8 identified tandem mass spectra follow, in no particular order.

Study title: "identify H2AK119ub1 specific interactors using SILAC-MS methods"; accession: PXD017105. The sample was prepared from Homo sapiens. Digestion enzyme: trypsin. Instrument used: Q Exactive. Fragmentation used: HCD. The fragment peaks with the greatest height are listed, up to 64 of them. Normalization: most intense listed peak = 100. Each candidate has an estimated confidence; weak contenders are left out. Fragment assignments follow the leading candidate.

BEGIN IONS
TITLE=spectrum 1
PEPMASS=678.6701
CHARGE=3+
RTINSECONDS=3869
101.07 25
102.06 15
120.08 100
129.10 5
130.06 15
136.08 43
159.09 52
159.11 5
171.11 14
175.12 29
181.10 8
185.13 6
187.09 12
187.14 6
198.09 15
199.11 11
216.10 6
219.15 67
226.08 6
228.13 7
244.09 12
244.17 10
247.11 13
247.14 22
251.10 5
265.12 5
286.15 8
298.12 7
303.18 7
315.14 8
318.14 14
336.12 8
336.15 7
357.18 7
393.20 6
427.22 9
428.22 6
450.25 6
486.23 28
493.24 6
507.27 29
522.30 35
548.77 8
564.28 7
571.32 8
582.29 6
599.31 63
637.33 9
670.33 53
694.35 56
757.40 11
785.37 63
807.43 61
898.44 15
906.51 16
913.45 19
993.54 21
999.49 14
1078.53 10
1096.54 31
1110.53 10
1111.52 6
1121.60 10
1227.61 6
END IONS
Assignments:
* 175.12 = y1 +R
* 303.18 = y2 +Q
* 450.25 = y3 +F
* 507.27 = y4 +G
* 670.33 = y5 +Y
* 898.44 = y7 +ID
* 999.49 = y8 +T
* 1096.54 = y9 +P
* 548.77 = y9^2+
* 247.14 = b2 +FV
* 582.29 = b5 +YTA
* 286.15 = y2-NH3
* 1078.53 = y9-H2O
* 493.24 = b4-H2O
* 564.28 = b5-H2O
* 219.15 = a2
* 171.11 = internal-PT-CO
* 181.10 = internal-PT-H2O
* 185.13 = internal-AL
* 199.11 = internal-PT
* 216.10 = internal-NE-CO
* 226.08 = internal-NE-H2O
* 228.13 = internal-LN
* 244.09 = internal-NE
* 247.11 = internal-YT-H2O
* 265.12 = internal-YT
* 318.14 = internal-YTA-H2O
* 336.12 = internal-DYG
* 336.15 = internal-YTA
* 427.22 = internal-PTID
* 428.22 = internal-ALNE
* 101.07 = imm. Q
* 102.06 = imm. E
* 120.08 = imm. F
* 136.08 = imm. Y
Assignment: FVYTALNEPTIDYGFQR (confident)

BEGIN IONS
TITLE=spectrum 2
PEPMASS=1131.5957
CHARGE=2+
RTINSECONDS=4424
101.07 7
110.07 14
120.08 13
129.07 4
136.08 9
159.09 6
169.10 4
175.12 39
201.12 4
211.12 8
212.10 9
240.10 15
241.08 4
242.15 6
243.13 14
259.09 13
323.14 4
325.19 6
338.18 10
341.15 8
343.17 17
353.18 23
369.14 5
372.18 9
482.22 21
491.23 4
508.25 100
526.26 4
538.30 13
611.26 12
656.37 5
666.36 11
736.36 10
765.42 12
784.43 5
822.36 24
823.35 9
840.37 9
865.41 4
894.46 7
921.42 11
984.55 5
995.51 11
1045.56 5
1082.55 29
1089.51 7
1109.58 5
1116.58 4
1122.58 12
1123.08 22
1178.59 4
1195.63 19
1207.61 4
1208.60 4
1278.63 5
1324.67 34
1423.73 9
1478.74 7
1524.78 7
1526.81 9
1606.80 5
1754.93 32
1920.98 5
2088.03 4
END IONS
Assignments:
* 175.12 = y1 +R
* 508.25 = y4 +GFE
* 736.36 = y6 +LD
* 865.41 = y7 +E
* 1207.61 = y10 +TQL
* 1278.63 = y11 +A
* 1478.74 = y13 +SL
* 1606.80 = y14 +Q
* 343.17 = b3 +ARD
* 656.37 = b6 +SLI
* 784.43 = b7 +Q
* 984.55 = b9 +SL
* 1526.81 = b14
* 1754.93 = b16 +LD
* 2088.03 = b19 +GFE
* 491.23 = y4-NH3
* 1089.51 = y9-NH3
* 211.12 = b2-NH3
* 526.26 = b5-NH3
* 1122.58 = precursor-H2O^2+
* 1123.08 = precursor-NH3^2+
* 201.12 = internal-SL
* 242.15 = internal-IQ
* 243.13 = internal-LE
* 101.07 = imm. Q
* 120.08 = imm. F
Assignment: ARDSLIQSLATQLELDGFER (probable)

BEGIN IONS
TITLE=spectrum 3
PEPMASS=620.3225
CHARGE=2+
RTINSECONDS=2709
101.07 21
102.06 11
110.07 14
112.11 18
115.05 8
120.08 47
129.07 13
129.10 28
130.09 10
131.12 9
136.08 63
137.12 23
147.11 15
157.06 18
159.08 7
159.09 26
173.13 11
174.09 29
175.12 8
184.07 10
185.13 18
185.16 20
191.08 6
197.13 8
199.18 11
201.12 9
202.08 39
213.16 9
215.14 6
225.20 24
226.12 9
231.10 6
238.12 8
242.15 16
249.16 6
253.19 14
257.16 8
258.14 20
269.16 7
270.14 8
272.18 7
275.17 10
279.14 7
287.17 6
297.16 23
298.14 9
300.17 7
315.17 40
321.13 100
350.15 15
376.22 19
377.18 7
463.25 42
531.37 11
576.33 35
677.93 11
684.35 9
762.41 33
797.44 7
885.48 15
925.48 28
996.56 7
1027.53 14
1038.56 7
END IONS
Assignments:
* 147.11 = y1 +K
* 275.17 = y2 +Q
* 376.22 = y3 +T
* 463.25 = y4 +S
* 576.33 = y5 +L
* 762.41 = y6 +W
* 925.48 = y7 +Y
* 1038.56 = y8 +L
* 202.08 = b2 +NS
* 315.17 = b3 +L
* 129.10 = y1-H2O
* 130.09 = y1-NH3
* 257.16 = y2-H2O
* 258.14 = y2-NH3
* 184.07 = b2-H2O
* 297.16 = b3-H2O
* 298.14 = b3-NH3
* 174.09 = a2
* 287.17 = a3
* 173.13 = internal-SL-CO
* 201.12 = internal-SL
* 272.18 = internal-WL-CO
* 300.17 = internal-WL
* 350.15 = internal-YW
* 101.07 = imm. Q
* 136.08 = imm. Y
* 159.09 = imm. W
Assignment: NSLYWLSTQK (confident)

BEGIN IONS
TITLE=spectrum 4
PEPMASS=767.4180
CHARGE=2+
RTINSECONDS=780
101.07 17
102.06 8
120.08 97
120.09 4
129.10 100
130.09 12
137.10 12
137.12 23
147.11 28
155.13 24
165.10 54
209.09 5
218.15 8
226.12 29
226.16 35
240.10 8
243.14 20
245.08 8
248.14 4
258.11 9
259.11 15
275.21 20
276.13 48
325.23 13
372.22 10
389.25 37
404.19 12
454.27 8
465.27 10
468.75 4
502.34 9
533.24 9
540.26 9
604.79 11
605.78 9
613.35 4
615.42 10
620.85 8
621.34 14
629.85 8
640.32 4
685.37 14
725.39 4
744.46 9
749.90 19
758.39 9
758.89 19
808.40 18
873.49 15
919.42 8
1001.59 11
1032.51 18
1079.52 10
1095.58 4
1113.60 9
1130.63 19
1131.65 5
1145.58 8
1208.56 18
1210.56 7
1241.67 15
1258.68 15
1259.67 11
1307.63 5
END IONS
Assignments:
* 147.11 = y1 +K
* 275.21 = y2 +K
* 389.25 = y3 +N
* 502.34 = y4 +I
* 615.42 = y5 +L
* 744.46 = y6 +E
* 873.49 = y7 +E
* 1001.59 = y8 +K
* 1130.63 = y9 +E
* 1258.68 = y10 +Q
* 629.85 = y10^2+
* 276.13 = b2 +FQ
* 404.19 = b3 +Q
* 533.24 = b4 +E
* 919.42 = b7 +KEE
* 1032.51 = b8 +L
* 1145.58 = b9 +I
* 129.10 = y1-H2O
* 130.09 = y1-NH3
* 372.22 = y3-NH3
* 1113.60 = y9-NH3
* 1241.67 = y10-NH3
* 620.85 = y10-H2O^2+
* 621.34 = y10-NH3^2+
* 259.11 = b2-NH3
* 248.14 = a2
* 758.89 = precursor-NH3^2+
* 240.10 = internal-QE-H2O
* 243.14 = internal-NK
* 258.11 = internal-QE
* 101.07 = imm. Q
* 102.06 = imm. E
* 120.08 = imm. F
Assignment: FQQEKEELINKK (confident)

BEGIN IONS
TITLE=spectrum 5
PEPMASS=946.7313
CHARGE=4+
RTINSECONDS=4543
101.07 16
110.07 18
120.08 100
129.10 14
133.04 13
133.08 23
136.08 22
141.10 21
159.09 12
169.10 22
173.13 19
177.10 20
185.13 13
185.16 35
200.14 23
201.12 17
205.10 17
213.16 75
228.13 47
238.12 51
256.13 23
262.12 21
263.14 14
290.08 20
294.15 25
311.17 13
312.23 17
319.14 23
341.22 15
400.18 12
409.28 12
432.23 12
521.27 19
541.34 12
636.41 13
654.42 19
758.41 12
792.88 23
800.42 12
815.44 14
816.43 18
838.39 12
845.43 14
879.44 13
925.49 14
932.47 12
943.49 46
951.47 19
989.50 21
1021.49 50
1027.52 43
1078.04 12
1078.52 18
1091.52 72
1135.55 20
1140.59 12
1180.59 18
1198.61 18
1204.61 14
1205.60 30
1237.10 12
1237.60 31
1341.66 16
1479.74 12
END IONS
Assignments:
* 294.15 = y2 +M[+15.9949]K
* 521.27 = y4 +NL
* 879.44 = y7 +VC[+57.0215]V
* 1091.52 = y9 +PD
* 1204.61 = y10 +L
* 1341.66 = y11 +H
* 1021.49 = y18^2+
* 1078.04 = y19^2+ +I
* 1237.10 = y22^2+ +GFN
* 213.16 = b2 +VL
* 312.23 = b3 +V
* 541.34 = b5 +QT
* 654.42 = b6 +L
* 943.49 = b8 +C[+57.0215]E
* 1198.61 = b11 +PAS
* 129.10 = y1-H2O
* 815.44 = y7-CH4SO
* 1027.52 = y9-CH4SO
* 1479.74 = y13-CH4SO
* 989.50 = y18-CH4SO^2+
* 636.41 = b6-H2O
* 925.49 = b8-H2O
* 1180.59 = b11-H2O
* 185.16 = a2
* 141.10 = internal-PA-CO
* 169.10 = internal-PA
* 173.13 = internal-SI-CO
* 177.10 = internal-GF-CO
* 200.14 = internal-VQ-CO
* 201.12 = internal-SI
* 205.10 = internal-GF
* 228.13 = internal-VQ
* 238.12 = internal-PAS-H2O
* 256.13 = internal-PAS
* 262.12 = internal-FN
* 290.08 = internal-C[+57.0215]E
* 319.14 = internal-GFN
* 341.22 = internal-LVQ
* 400.18 = internal-NIGD
* 432.23 = internal-IGFN
* 101.07 = imm. Q
* 110.07 = imm. H
* 120.08 = imm. F
* 133.04 = imm. C(cam)
* 1237.60 = y22^2+ isotope
Assignment: VLVQTLC[+57.0215]EPASIGFNIGDVQVMAHLPDVC[+57.0215]VNLM[+15.9949]K (probable)

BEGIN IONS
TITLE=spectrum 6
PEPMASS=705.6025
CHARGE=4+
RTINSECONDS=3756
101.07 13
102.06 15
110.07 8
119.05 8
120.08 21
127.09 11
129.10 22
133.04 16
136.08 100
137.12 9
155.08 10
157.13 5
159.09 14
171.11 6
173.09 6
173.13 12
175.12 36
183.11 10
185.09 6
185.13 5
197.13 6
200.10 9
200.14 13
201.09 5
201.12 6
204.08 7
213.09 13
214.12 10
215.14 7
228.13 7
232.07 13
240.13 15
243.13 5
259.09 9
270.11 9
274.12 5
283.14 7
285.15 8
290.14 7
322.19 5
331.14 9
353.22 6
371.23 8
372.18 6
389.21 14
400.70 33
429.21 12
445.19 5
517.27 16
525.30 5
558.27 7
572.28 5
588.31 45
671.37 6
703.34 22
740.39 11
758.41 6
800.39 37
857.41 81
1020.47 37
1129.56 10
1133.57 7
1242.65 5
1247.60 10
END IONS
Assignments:
* 175.12 = y1 +R
* 290.14 = y2 +D
* 389.21 = y3 +V
* 517.27 = y4 +Q
* 588.31 = y5 +A
* 703.34 = y6 +D
* 800.39 = y7 +P
* 400.70 = y7^2+
* 857.41 = y8 +G
* 429.21 = y8^2+
* 1020.47 = y9 +Y
* 1133.57 = y10 +L
* 1247.60 = y11 +N
* 371.23 = b3 +EKI
* 671.37 = b6 +TAQ
* 758.41 = b7 +S
* 1129.56 = b10 +IEE
* 1242.65 = b11 +L
* 558.27 = y10-H2O^2+
* 240.13 = b2-H2O
* 353.22 = b3-H2O
* 525.30 = b5-H2O
* 740.39 = b7-H2O
* 102.06 = a1
* 127.09 = internal-GP-CO
* 155.08 = internal-GP
* 171.11 = internal-AV
* 173.09 = internal-TA
* 173.13 = internal-SI-CO
* 183.11 = internal-SI-H2O
* 185.09 = internal-PD-CO
* 197.13 = internal-IT-H2O
* 200.10 = internal-AQ
* 200.14 = internal-NL-CO
* 201.12 = internal-SI
* 204.08 = internal-C[+57.0215]A-CO
* 213.09 = internal-PD
* 214.12 = internal-VN
* 215.14 = internal-IT
* 228.13 = internal-NL
* 232.07 = internal-C[+57.0215]A
* 259.09 = internal-EE
* 270.11 = internal-GPD
* 274.12 = internal-LC[+57.0215]
* 285.15 = internal-AVN
* 331.14 = internal-C[+57.0215]AV
* 372.18 = internal-IEE
* 445.19 = internal-C[+57.0215]AVN
* 101.07 = imm. Q
* 133.04 = imm. C(cam)
* 136.08 = imm. Y
Assignment: EKITAQSIEELC[+57.0215]AVNLYGPDAQVDR (confident)

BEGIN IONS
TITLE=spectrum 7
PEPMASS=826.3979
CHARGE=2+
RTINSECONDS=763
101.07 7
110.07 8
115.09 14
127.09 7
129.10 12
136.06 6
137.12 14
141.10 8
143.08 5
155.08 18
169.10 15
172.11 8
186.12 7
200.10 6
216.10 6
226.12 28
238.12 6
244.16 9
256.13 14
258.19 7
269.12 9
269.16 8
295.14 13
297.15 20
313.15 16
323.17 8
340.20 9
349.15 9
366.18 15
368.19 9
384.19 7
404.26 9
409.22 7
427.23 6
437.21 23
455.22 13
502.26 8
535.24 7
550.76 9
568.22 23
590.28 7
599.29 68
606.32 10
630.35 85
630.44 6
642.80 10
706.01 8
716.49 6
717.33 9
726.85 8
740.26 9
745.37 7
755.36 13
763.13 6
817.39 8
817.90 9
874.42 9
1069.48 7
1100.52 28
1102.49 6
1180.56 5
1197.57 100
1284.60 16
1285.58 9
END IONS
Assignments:
* 404.26 = y3 +RTK
* 630.35 = y5 +PE
* 745.37 = y6 +D
* 874.42 = y7 +E
* 1100.52 = y9 +PE
* 550.76 = y9^2+
* 1197.57 = y10 +P
* 599.29 = y10^2+
* 1284.60 = y11 +S
* 642.80 = y11^2+
* 726.85 = y13^2+ +PA
* 755.36 = y14^2+ +G
* 143.08 = b2 +AA
* 200.10 = b3 +G
* 297.15 = b4 +P
* 368.19 = b5 +A
* 455.22 = b6 +S
* 129.10 = y1-H2O
* 590.28 = y10-H2O^2+
* 437.21 = b6-H2O
* 115.09 = a2
* 172.11 = a3
* 269.16 = a4
* 340.20 = a5
* 427.23 = a6
* 817.39 = precursor-H2O^2+
* 127.09 = internal-GP-CO
* 141.10 = internal-PA-CO
* 155.08 = internal-GP
* 169.10 = internal-PA
* 226.12 = internal-AGP
* 238.12 = internal-PAS-H2O
* 256.13 = internal-PAS
* 313.15 = internal-GPAS
* 568.22 = internal-PPEED
Assignment: AAGPASPPEEDPERTK (confident)

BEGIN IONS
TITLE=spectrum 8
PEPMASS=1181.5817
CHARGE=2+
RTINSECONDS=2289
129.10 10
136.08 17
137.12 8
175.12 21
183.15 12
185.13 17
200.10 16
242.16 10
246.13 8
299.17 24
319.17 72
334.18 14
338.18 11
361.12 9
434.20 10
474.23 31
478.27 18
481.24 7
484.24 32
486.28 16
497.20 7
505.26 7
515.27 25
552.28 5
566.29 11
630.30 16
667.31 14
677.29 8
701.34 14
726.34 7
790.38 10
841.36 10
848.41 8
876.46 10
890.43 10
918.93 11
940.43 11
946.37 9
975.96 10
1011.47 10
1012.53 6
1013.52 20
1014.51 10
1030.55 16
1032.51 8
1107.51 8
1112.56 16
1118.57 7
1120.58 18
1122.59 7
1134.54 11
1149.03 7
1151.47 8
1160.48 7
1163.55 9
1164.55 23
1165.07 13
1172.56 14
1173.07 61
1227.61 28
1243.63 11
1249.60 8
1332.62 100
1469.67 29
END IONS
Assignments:
* 175.12 = y1 +R
* 319.17 = y3 +GS
* 434.20 = y4 +D
* 677.29 = y6 +NE
* 790.38 = y7 +I
* 1107.51 = y10 +SMV
* 1332.62 = y13 +PGA
* 1469.67 = y14 +H
* 890.43 = y17^2+ +PNV
* 918.93 = y18^2+ +G
* 975.96 = y19^2+ +N
* 1032.51 = y20^2+ +I
* 200.10 = b2 +QA
* 299.17 = b3 +V
* 1030.55 = b10
* 726.34 = y14-H2O^2+
* 566.29 = b6-NH3
* 876.46 = b9-NH3
* 1012.53 = b10-H2O
* 1013.52 = b10-NH3
* 1172.56 = precursor-H2O^2+
* 1173.07 = precursor-NH3^2+
Assignment: QAVINGPNVHPGASMVINEDGSR (confident)